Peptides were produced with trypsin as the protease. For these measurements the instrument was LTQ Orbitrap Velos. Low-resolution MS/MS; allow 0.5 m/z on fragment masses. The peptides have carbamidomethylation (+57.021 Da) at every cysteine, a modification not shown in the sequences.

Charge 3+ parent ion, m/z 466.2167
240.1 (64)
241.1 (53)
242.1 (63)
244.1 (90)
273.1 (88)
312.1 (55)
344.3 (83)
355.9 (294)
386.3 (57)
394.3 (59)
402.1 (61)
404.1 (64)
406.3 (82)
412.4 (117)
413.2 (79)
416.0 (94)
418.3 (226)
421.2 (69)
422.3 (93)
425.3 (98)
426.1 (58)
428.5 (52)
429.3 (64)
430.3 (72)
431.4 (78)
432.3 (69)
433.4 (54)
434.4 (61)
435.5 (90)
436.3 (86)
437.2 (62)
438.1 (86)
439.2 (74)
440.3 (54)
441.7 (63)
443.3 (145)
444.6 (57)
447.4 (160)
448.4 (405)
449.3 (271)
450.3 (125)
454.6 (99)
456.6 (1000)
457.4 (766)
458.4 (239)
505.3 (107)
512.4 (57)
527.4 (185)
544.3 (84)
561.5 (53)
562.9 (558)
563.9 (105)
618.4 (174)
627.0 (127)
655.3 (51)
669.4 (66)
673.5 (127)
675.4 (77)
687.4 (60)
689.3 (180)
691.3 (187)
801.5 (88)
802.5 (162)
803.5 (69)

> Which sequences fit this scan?
SGQAETLPDHEGR
Confidence: 98%

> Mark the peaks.
m/z 273.1: b3
m/z 344.3: b4 or b7++
m/z 355.9: y6++
m/z 412.4: y7++
m/z 527.4: y9++
m/z 562.9: y10++
m/z 627.0: y11++
m/z 655.3: y12++
m/z 687.4: b7

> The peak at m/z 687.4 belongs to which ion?
mz=687.4; ion=b7; description=the first 7 residues (SGQAETL), charge 1+